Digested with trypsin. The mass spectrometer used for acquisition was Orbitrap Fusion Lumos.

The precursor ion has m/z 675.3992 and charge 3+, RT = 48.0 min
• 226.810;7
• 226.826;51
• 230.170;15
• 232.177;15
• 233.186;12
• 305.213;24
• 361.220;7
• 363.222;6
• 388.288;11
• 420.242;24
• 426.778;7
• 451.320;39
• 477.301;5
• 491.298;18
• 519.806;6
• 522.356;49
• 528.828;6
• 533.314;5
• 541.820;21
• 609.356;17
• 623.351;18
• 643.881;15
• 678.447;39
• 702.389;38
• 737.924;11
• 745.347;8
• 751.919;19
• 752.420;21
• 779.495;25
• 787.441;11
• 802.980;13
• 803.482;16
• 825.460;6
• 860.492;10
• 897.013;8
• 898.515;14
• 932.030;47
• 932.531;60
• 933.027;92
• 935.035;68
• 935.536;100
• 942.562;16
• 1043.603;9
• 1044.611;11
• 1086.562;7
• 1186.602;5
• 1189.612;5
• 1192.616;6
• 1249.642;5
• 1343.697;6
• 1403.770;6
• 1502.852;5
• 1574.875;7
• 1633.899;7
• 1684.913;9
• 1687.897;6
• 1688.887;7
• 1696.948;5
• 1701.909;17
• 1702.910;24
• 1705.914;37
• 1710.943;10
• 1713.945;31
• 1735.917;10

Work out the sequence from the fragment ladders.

The precursor has m/z 675.3992 and charge 3+, which gives a neutral mass of 2023.176 Da.

y ions in order from the C-terminus, measured from water plus a proton (19.018):
y1 451.320: +432.302 = K(+304.21)
y2 522.356: +71.036 = A
y? 678.447: +156.091 = possibly R, or G + V (order not shown)
y? 779.495: +101.048 = T
y? 942.562: +163.067 = Y
y? 1043.603: +101.041 = T
MH+ exceeds the last y ion by 980.58, corresponding to an unread stretch

b series, N-terminal end first, starting from the mass of a proton (1.007):
b1 420.242: +419.235 = D with the terminal +304.21
b? 1403.770: +983.528 = an unread stretch
b? 1502.852: +99.082 = V
Final b -> MH+ less water: 503.32 = possibly A + K(+304.21) (order not shown)

Between the cleavages of b 420.242 and y 1043.603, by the precursor mass: 561.35 = possibly E + K(+304.21) (order not shown)
Between the cleavages of b 1403.770 and y 678.447, by the precursor mass: 57.03 = G

Partial sequence: [+304.2071]-D[gap 561.35]TYTGVAK[+304.2071].

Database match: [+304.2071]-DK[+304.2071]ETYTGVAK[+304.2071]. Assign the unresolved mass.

K[+304.2071]E weighs 561.345, for the gap of 561.35.
Whole peptide: calculated 2023.177 Da, measured 2023.176.

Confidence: 0.99
Peak assignments:
* 522.356 = y2
* 451.320 = y1
* 678.447 = y4
* 702.389 = b7++
* 779.495 = y5
* 305.213 = tag ion
* 420.242 = b1
* 541.820 = b4++
* 752.420 = b8++ 13C
* 751.919 = b8++
* 491.298 = b3++
* 623.351 = b5++
* 803.482 = y9++ 13C
* 942.562 = y6
* 802.980 = y9++
* 787.441 = b9++
* 1044.611 = y7 13C
* 1043.603 = y7
* 426.778 = b2++
* 1403.770 = b7
* 1502.852 = b8
* 533.314 = b4-NH3++